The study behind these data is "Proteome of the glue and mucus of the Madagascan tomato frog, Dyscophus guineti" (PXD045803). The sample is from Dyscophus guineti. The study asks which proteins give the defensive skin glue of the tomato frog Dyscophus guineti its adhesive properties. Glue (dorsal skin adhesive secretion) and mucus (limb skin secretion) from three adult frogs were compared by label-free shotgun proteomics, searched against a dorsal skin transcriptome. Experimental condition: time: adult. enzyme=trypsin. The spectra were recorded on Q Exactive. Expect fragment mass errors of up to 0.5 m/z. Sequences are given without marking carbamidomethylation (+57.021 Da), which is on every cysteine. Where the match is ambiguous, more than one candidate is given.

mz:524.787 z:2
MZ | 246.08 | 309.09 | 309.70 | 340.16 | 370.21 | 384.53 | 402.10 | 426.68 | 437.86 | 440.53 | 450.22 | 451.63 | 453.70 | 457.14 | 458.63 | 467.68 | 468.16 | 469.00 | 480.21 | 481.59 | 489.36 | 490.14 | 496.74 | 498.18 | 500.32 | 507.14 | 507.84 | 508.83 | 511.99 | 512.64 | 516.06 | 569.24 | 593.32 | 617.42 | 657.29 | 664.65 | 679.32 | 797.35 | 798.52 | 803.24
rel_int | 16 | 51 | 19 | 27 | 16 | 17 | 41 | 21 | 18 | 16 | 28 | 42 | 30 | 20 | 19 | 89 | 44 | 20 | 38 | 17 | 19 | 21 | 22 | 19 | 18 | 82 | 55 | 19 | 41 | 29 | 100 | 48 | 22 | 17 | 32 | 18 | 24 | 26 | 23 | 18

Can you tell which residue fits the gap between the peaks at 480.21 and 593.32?
The spacing of 113.11 matches leucine or isoleucine (L/I), whose residue mass is 113.08.

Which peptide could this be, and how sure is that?
GGHGFLPHVK - 99%

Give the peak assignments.
y2	246.08
y4	480.21
y5	593.32
y7	797.35
y8^2	467.68
b4	309.09
b6	569.24
b8	803.24
p-H2O^2	516.06

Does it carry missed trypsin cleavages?
Missed sites: 0.

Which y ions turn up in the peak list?
y2, y4, y5, y7 and y8.

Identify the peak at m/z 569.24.
The ion b6 gives the peak at m/z 569.24; it corresponds to the first 6 residues (GGHGFL), charge 1+.

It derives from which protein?
PRIT domain-containing protein (A0AAU7BBB6), residues 3127 to 3136.